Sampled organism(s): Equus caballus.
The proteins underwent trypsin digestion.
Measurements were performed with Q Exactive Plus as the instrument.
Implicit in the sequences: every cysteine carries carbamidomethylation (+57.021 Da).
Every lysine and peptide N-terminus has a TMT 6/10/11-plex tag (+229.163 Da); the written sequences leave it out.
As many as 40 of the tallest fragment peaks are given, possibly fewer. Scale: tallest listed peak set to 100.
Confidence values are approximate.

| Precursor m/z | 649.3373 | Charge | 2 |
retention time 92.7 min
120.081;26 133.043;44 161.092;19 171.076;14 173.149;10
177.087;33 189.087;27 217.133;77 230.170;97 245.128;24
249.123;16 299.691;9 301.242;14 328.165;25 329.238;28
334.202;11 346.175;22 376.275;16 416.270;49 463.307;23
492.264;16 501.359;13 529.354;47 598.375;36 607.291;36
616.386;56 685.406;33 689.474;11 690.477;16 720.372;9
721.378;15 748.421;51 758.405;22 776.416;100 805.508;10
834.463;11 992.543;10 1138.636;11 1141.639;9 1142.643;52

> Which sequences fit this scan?
1. VSISCPFTSA (prob. 0.99)

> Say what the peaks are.
177.087 = y2; 329.238 = b1; 416.270 = b2; 529.354 = b3; 616.386 = b4; 776.416 = b5; 598.375 = b4-H2O; 758.405 = b5-H2O; 301.242 = a1; 501.359 = a3; 748.421 = a5; 328.165 = internal PFT-H2O; 346.175 = internal PFT; 120.081 = F immonium; 133.043 = C(cam) immonium; 230.170 = intact tag

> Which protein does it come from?
Polymeric immunoglobulin receptor (PIGR, A0A9L0T780), residues 248 to 257.

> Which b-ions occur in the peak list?
b1, b2, b3, b4 and b5.

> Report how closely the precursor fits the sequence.
The error is +1.1 ppm relative to the theoretical m/z of 649.3366.

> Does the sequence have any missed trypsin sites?
No missed cleavages.